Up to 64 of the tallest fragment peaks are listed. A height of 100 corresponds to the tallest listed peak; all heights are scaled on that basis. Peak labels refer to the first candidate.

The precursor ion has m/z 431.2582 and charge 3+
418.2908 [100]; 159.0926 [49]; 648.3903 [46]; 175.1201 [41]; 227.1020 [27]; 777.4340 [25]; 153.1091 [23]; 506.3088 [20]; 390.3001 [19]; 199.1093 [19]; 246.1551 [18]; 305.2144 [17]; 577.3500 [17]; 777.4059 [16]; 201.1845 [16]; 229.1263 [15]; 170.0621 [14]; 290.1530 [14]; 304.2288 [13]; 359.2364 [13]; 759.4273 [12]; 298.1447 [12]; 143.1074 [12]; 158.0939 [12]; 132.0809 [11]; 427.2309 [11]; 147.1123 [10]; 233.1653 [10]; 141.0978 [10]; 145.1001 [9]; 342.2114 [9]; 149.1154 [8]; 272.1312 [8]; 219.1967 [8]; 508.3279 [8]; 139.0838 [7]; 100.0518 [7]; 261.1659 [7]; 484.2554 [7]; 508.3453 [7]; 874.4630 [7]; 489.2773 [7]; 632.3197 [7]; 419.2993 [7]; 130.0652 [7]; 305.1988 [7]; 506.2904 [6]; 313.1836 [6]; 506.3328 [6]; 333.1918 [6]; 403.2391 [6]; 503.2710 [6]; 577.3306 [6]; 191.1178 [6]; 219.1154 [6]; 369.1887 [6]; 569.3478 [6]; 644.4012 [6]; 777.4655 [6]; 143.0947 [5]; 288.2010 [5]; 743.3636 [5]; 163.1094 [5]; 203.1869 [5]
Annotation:
158.09: y1-NH3
175.12: y1
191.12: internal-AF-CO
199.11: internal-PE-CO
219.12: internal-AF
227.10: internal-PE
229.13: y2-NH3
246.16: y2
290.15: internal-AAF
305.21: whole tag
342.21: y3-NH3
359.24: y3
390.30: a1
418.29: b1
489.28: y4-NH3
506.31: y4
577.35: y5
644.40: b3
648.39: y6
759.43: y7-H2O
777.43: y7
874.46: y8
Sequence: (+304.21)-LPEAAFLAR
ID confidence: 99%
Formula: C53[13C]7H98N15[15N]O15
Mass error: -5.8 ppm
Backbone bonds with an ion: 8 of 8
From protein: Coatomer subunit beta' (COPB2, A0ABI7XSD1)
Measured neutral mass: 1290.753 Da

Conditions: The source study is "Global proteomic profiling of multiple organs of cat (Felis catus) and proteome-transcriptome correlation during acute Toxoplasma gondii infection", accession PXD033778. organism=Felis catus. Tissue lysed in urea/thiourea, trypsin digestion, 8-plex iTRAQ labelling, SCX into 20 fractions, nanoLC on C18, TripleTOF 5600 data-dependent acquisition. Conditions of this sample: time: 7 days post-infection. Enzymatic digestion was performed using trypsin. The measurements were made on TripleTOF 5600.